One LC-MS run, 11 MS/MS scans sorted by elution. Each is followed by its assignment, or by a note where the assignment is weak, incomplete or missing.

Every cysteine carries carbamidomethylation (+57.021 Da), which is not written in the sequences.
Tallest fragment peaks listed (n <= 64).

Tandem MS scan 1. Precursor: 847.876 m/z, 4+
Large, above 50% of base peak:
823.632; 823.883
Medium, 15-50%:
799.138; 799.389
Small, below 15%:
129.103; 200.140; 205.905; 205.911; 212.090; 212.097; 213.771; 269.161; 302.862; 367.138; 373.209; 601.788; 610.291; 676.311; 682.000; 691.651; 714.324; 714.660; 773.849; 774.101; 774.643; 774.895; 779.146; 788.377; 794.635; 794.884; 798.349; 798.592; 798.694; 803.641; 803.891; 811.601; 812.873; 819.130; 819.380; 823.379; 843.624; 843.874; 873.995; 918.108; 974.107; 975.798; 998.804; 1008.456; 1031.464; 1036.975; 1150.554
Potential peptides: not identified

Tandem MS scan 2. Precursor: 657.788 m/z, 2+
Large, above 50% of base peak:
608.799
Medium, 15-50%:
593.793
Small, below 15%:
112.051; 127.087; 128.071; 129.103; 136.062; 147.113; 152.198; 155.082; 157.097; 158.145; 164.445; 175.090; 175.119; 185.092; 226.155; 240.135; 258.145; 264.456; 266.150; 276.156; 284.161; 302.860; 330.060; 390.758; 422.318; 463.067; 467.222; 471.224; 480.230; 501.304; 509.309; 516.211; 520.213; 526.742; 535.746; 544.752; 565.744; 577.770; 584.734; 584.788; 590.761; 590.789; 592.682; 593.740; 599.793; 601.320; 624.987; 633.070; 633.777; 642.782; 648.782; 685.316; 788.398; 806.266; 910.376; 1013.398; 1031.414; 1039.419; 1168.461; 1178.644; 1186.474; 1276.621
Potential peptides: no reliable match

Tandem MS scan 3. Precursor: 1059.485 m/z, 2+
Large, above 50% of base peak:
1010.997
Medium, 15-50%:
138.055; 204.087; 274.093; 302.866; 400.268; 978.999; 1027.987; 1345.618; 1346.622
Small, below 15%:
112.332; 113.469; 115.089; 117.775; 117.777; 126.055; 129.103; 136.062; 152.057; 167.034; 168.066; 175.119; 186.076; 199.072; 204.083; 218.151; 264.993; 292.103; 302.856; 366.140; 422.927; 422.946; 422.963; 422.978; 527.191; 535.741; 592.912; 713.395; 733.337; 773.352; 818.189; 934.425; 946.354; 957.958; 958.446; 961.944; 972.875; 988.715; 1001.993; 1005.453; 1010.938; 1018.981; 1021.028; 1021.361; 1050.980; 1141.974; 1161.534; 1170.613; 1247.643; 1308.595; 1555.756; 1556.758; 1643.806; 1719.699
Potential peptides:
#1 M[Oxidation]GPSSSPIPSPSPS[Phospho]PTDPKR | fair, 75%
#2 M[Oxidation]GPSSSPIPSPS[Phospho]PSPTDPKR | speculative, 15%
Identified fragments under the best match: 175.119 is y1, 400.268 is y3, 713.395 is y6, 773.352 is b8, 1050.980 is prec-NH3²⁺, 1161.534 is y10, 1247.643 is y12-H3PO4, 1345.618 is y12, 1346.622 is y12 13C, 1555.756 is y14, 1556.758 is y14 13C

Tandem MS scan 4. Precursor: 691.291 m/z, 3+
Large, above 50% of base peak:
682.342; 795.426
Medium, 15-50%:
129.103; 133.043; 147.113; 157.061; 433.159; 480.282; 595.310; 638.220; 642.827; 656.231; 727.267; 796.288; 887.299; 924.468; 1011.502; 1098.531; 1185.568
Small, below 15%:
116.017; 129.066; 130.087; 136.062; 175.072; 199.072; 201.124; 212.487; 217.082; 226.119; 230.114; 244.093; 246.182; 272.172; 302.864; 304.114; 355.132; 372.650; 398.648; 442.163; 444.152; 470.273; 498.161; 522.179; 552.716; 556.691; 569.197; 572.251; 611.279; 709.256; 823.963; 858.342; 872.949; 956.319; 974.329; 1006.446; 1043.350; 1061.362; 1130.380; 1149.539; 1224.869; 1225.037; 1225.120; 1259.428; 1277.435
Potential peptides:
#1 KS[Phospho]SDASACSSSEISDSFVK | tentative, 60%
#2 KSS[Phospho]DASACSSSEISDSFVK | speculative, 35%
Identified fragments under the best match: 129.103 is y1-H2O, 130.087 is y1-NH3, 133.043 is immonium C(cam), 147.113 is y1, 157.061 is int. SS-H2O, 175.072 is int. SS, 199.072 is int. SE-H2O, 201.124 is int. IS, 217.082 is int. SE, 230.114 is int. ASA, 246.182 is y2, 304.114 is int. SSE, 444.152 is b8²⁺, 480.282 is y4, 498.161 is b4, 522.179 is b10-H2O²⁺, 569.197 is b5, 595.310 is y5, 638.220 is b6-H2O, 656.231 is b6, 682.342 is y6, 709.256 is b7-H2O, 727.267 is b7, 795.426 is y7, 887.299 is b8, 924.468 is y8, 956.319 is b9-H2O, 974.329 is b9, 1011.502 is y9, 1043.350 is b10-H2O, 1061.362 is b10, 1098.531 is y10, 1130.380 is b11-H2O, 1185.568 is y11, 1259.428 is b12-H2O, 1277.435 is b12

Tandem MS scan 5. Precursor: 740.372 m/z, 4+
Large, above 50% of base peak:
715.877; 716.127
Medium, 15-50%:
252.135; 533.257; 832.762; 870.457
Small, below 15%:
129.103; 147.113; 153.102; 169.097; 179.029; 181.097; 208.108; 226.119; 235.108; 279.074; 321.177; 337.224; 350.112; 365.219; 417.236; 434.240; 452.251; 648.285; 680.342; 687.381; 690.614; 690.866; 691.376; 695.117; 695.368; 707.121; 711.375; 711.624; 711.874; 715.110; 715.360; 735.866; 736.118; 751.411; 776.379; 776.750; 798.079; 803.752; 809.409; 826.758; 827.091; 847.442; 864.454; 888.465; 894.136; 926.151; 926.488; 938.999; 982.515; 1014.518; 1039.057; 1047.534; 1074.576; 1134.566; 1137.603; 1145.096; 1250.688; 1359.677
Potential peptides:
#1 T[Phospho]PALSPQRPLTTQQPQSGTLKDPDSSK | firm, 99%
Matched intensity: 81%
Identified fragments: 129.103 is y1-H2O, 147.113 is y1, 169.097 is int. PA, 181.097 is b2-H3PO4, 226.119 is int. PQ, 252.135 is b3-H3PO4, 279.074 is b2, 321.177 is y3, 350.112 is b3, 365.219 is b4-H3PO4, 417.236 is b8-H3PO4²⁺, 452.251 is b5-H3PO4, 533.257 is y5, 648.285 is y6, 680.342 is y13²⁺, 687.381 is b13-H3PO4²⁺, 695.117 is y26⁴⁺, 695.368 is y26⁴⁺ 13C, 715.877 is prec-H3PO4⁴⁺, 716.127 is prec-H3PO4⁴⁺ 13C, 735.866 is prec-H2O⁴⁺, 736.118 is prec-NH3⁴⁺, 751.411 is b14-H3PO4²⁺, 776.379 is y7, 803.752 is y22³⁺, 809.409 is b22³⁺, 832.762 is y23³⁺, 870.457 is y24³⁺, 894.136 is y25³⁺, 926.488 is y26³⁺, 1014.518 is y19²⁺, 1047.534 is y10, 1134.566 is y11, 1359.677 is y13

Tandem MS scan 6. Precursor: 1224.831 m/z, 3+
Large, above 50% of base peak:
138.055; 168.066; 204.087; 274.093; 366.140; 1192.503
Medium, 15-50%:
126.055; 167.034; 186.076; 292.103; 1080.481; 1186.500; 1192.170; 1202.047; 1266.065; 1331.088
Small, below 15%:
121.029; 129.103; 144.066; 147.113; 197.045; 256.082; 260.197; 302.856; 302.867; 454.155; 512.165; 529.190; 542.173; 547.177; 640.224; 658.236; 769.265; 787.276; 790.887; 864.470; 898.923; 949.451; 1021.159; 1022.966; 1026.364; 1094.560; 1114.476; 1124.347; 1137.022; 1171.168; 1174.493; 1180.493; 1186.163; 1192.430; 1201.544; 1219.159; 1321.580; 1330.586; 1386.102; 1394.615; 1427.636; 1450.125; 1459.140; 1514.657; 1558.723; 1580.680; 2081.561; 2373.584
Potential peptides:
#1 ESES[Phospho]DQEQEEEIDM[Oxidation]TSEKNDETESTETSVLK | tentative, 50%
#2 ES[Phospho]ESDQEQEEEIDM[Oxidation]TSEKNDETESTETSVLK | tentative, 50%
Identified fragments under the best match: 129.103 is y1-H2O, 147.113 is y1, 260.197 is y2, 658.236 is b6-H3PO4, 787.276 is b7-H3PO4, 790.887 is y14²⁺, 864.470 is y8, 898.923 is y16²⁺, 949.451 is y17²⁺, 1022.966 is y18²⁺, 1080.481 is y19²⁺, 1094.560 is y10, 1124.347 is b9-H2O, 1137.022 is y20²⁺, 1192.170 is prec-H3PO4³⁺, 1192.503 is prec-H3PO4³⁺ 13C, 1201.544 is y21²⁺, 1202.047 is y21²⁺ 13C, 1219.159 is prec-NH3³⁺, 1266.065 is y22²⁺, 1330.586 is y23²⁺, 1331.088 is y23²⁺ 13C, 1386.102 is y24-NH3²⁺, 1394.615 is y24²⁺, 1450.125 is y25-H2O²⁺, 1459.140 is y25²⁺, 1514.657 is y26-NH3²⁺, 1580.680 is y27²⁺

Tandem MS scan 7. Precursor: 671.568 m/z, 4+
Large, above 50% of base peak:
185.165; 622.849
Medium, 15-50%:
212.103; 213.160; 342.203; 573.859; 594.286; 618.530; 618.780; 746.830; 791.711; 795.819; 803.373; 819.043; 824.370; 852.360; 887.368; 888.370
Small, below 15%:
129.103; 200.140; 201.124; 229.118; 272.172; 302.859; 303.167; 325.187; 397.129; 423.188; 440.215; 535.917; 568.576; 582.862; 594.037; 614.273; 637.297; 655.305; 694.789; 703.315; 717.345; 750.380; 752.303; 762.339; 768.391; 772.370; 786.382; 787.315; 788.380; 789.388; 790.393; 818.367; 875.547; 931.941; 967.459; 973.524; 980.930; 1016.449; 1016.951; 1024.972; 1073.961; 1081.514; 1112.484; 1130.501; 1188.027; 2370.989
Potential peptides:
#1 IVPNIDAGSIISDTERS[Phospho]DDGKESGK | fair, 70%
#2 IVPNIDAGSIISDTERSDDGKES[Phospho]GK | speculative, 15%
Identified fragments under the best match: 129.103 is y1-H2O, 185.165 is a2, 201.124 is int. SI, 212.103 is int. PN, 213.160 is b2, 229.118 is int. ID, 303.167 is y6²⁺, 325.187 is int. PNI, 440.215 is int. PNID, 568.576 is y15³⁺, 618.530 is y23⁴⁺, 618.780 is y23⁴⁺ 13C, 694.789 is y12²⁺, 746.830 is y14-H3PO4²⁺, 752.303 is y13²⁺, 795.819 is y14²⁺, 803.373 is y15-H3PO4²⁺, 824.370 is y23³⁺, 852.360 is y15²⁺, 931.941 is y18-H3PO4²⁺, 967.459 is y19-H3PO4²⁺, 980.930 is y18²⁺, 1016.449 is y19²⁺, 1016.951 is y19²⁺ 13C, 1024.972 is y20-H3PO4²⁺, 1073.961 is y20²⁺, 1081.514 is y21-H3PO4²⁺, 1130.501 is y21²⁺

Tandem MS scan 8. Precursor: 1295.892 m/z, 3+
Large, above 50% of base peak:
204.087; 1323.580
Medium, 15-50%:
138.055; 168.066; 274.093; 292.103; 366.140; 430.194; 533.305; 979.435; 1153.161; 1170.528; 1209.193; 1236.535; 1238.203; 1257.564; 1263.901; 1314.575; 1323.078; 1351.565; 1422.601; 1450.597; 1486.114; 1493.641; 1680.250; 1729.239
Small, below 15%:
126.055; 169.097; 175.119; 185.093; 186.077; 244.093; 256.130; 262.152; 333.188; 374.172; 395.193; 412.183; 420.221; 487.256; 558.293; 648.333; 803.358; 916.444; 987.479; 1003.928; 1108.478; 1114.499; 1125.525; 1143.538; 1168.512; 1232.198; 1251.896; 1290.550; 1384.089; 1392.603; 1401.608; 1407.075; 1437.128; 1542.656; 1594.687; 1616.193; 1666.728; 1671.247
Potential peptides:
#1 SSSPAPEFLASS[Phospho]PPDNKSPDEATAADQESEDDLSASR | good, 85%
#2 SSSPAPEFLAS[Phospho]SPPDNKSPDEATAADQESEDDLSASR | speculative, 10%
Matched intensity: 45%
Identified fragments under the best match: 175.119 is y1, 244.093 is b3-H2O, 256.130 is int. SPA, 262.152 is y2, 333.188 is y3, 374.172 is int. PEF, 395.193 is int. PAPE, 412.183 is b5-H2O, 420.221 is y4, 430.194 is b5, 487.256 is int. PEFL, 533.305 is y5, 558.293 is int. PEFLA, 648.333 is y6, 803.358 is b8, 916.444 is b9, 979.435 is y9, 987.479 is b10, 1003.928 is y19²⁺, 1108.478 is y10, 1143.538 is b12-H3PO4, 1168.512 is y22²⁺, 1236.535 is y11, 1314.575 is y25-NH3²⁺, 1323.078 is y25²⁺, 1323.580 is y25²⁺ 13C, 1351.565 is y12, 1422.601 is y13, 1493.641 is y14, 1594.687 is y15

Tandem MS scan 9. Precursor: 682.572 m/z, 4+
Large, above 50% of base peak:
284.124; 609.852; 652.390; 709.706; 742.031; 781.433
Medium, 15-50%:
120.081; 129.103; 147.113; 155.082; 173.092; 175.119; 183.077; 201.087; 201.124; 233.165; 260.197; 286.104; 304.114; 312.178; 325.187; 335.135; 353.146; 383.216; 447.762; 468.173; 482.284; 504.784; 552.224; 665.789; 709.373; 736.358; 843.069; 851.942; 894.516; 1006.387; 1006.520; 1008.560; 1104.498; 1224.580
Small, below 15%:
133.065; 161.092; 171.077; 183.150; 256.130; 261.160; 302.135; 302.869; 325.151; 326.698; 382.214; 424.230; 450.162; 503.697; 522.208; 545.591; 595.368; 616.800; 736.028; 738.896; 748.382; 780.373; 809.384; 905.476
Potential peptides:
#1 EATSDPSRT[Phospho]PEEEPLNLEGLVAHR | tentative, 45%
#2 EATSDPS[Phospho]RTPEEEPLNLEGLVAHR | tentative, 40%
#3 EATS[Phospho]DPSRTPEEEPLNLEGLVAHR | speculative, 15%
Identified fragments under the best match: 173.092 is a2, 175.119 is y1, 183.077 is b2-H2O, 201.087 is b2, 284.124 is b3-H2O, 286.104 is int. TSD-H2O, 302.135 is b3, 304.114 is int. TSD, 312.178 is y2, 325.187 is int. PLN, 326.698 is y6²⁺, 382.214 is y7-H2O²⁺, 383.216 is y3, 447.762 is y8²⁺, 482.284 is y4, 504.784 is y9²⁺, 522.208 is int. PSRT[Phospho], 595.368 is y5, 609.852 is y11²⁺, 652.390 is y6, 738.896 is y13²⁺, 742.031 is y19³⁺, 780.373 is y20³⁺, 781.433 is y7, 809.384 is y21³⁺, 843.069 is y22³⁺, 851.942 is y15²⁺, 894.516 is y8, 1008.560 is y9

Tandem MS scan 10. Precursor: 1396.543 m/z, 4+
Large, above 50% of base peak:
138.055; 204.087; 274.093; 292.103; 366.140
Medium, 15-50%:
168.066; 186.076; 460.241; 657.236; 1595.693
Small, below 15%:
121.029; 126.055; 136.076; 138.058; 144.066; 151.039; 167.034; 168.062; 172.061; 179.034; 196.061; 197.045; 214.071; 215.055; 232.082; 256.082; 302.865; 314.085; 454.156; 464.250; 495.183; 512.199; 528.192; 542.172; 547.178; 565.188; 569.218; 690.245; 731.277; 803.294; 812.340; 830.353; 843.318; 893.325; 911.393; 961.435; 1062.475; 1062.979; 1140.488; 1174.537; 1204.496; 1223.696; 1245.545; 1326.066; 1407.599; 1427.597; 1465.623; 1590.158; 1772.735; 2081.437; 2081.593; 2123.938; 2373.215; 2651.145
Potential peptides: no peptide assigned

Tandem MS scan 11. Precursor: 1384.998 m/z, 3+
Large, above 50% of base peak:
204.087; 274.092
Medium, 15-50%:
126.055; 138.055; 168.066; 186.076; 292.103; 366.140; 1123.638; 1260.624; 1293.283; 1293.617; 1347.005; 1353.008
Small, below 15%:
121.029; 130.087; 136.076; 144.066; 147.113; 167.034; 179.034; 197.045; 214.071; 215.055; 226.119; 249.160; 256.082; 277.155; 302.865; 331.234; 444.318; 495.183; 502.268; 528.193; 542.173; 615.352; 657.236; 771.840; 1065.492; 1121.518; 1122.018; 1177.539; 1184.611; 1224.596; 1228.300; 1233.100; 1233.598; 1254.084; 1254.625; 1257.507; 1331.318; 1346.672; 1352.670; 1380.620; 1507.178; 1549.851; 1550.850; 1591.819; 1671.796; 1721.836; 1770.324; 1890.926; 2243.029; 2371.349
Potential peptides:
#1 YLPGAITS[Phospho]PDEHILTPDSSFSKS[Phospho]PESLPGPALEDIAIK | speculative, 25%
#2 YLPGAIT[Phospho]SPDEHILTPDSSFSKS[Phospho]PESLPGPALEDIAIK | speculative, 5%
#3 YLPGAITSPDEHILT[Phospho]PDSSFSKS[Phospho]PESLPGPALEDIAIK | speculative, 5%
#4 YLPGAITS[Phospho]PDEHILTPDSSFS[Phospho]KSPESLPGPALEDIAIK | speculative, 5%
Identified fragments under the best match: 130.087 is y1-NH3, 136.076 is immonium Y, 147.113 is y1, 249.160 is a2, 277.155 is b2, 331.234 is y3, 444.318 is y4, 502.268 is b5, 615.352 is b6, 1123.638 is y11, 1224.596 is y23-NH3²⁺, 1233.100 is y23²⁺, 1233.598 is y23²⁺ 13C, 1507.178 is b27-NH3²⁺, 1549.851 is y15, 1550.850 is y15 13C

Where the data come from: Source species: Homo sapiens. The sample: material: brain tissue, entorhinal cortex; clinical group: Alzheimer's disease (Braak stage III-IV); extract: Fe(III)-IMAC phosphopeptide enrichment. Digested with trypsin. Fragmentation: HCD; instrument: Q Exactive HF.